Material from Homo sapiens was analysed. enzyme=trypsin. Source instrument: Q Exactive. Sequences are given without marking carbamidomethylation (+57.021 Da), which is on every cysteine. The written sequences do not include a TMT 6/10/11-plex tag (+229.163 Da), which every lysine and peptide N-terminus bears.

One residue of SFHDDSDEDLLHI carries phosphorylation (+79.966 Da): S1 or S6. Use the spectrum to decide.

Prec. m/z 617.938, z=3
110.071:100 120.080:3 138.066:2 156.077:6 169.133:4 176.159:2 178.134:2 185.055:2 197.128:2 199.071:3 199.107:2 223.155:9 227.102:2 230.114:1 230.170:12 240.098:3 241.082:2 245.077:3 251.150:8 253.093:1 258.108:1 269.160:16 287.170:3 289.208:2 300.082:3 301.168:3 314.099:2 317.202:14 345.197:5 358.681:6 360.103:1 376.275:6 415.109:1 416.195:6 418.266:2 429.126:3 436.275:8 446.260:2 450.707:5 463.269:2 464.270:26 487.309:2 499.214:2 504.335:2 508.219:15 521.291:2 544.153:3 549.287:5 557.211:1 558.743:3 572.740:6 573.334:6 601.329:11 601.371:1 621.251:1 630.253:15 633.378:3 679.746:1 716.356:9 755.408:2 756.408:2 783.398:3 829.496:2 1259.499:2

Looking at b1 at 317.202, b2 at 464.270 and b3 at 601.329, the match is with S6, not with S1. The peptide is SFHDDS(ph)DEDLLHI; the site is S6.

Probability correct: 0.99
Peaks accounted for:
269.160	y2
317.202	b1
464.270	b2
601.329	b3
301.168	b3++
716.356	b4
358.681	b4++
416.195	b5++
557.211	b7++
251.150	y2-H2O
446.260	b2-H2O
450.707	b6-H3PO4++
508.219	b7-H3PO4++
572.740	b8-H3PO4++
1259.499	b9-H3PO4
630.253	b9-H3PO4++
289.208	a1
436.275	a2
573.334	a3
245.077	internal-DE
253.093	internal-HD
360.103	internal-DED
110.071	imm. H
120.080	imm. F
230.170	tag ion